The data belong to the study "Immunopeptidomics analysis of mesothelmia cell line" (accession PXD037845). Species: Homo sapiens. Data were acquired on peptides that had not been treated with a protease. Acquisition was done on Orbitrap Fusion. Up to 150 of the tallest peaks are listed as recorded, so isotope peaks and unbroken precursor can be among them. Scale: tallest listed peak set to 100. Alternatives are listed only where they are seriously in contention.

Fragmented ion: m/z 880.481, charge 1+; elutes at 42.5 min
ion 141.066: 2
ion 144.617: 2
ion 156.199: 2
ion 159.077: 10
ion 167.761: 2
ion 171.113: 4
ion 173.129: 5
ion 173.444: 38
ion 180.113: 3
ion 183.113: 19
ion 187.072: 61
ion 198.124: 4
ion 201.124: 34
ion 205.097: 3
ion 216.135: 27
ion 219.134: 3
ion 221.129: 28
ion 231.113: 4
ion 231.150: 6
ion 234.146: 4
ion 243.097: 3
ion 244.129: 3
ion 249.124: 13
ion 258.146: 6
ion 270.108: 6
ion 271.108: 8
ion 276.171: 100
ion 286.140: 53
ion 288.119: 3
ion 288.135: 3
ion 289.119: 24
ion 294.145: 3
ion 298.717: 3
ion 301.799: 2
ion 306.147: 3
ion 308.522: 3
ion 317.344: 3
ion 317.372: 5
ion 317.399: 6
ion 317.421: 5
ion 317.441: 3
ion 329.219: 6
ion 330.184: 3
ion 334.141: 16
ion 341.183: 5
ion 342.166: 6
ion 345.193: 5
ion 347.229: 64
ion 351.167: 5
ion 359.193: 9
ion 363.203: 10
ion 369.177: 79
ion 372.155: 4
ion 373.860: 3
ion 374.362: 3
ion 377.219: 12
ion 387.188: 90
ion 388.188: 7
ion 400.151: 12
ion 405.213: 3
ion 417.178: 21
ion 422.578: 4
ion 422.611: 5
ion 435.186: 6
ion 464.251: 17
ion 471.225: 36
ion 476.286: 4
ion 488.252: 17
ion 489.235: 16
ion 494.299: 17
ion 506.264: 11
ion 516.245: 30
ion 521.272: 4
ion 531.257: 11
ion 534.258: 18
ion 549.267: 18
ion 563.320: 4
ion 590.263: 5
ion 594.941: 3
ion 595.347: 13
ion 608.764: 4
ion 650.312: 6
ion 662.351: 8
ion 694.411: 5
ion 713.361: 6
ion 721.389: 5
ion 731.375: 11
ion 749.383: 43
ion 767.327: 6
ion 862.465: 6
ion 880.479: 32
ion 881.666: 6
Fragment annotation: 159.077 -> a2, 187.072 -> b2, 198.124 -> internal KS-H2O, 201.124 -> y2-H2O, 216.135 -> internal KS, 219.134 -> y2, 221.129 -> internal TF-CO, 231.113 -> internal TF-H2O, 249.124 -> internal TF, 258.146 -> a3, 276.171 -> internal FK, 286.140 -> b3, 329.219 -> y3-H2O, 345.193 -> internal FKS-H2O, 347.229 -> y3, 359.193 -> a4, 363.203 -> internal FKS, 369.177 -> b4-H2O, 377.219 -> internal TFK, 387.188 -> b4, 388.188 -> b4 13C, 464.251 -> internal TFKS, 476.286 -> y4-H2O, 494.299 -> y4, 506.264 -> a5, 516.245 -> b5-H2O, 534.258 -> b5, 595.347 -> y5, 662.351 -> b6, 694.411 -> y6, 721.389 -> a7, 731.375 -> b7-H2O, 749.383 -> b7, 862.465 -> precursor-H2O, 880.479 -> precursor
Peptide: GEVTFKSI - 99%
Formula: C40H65N9O13
Calculated monoisotopic mass: 879.4702 Da
Share of listed intensity explained: 67%
Bond coverage: 6 of 7
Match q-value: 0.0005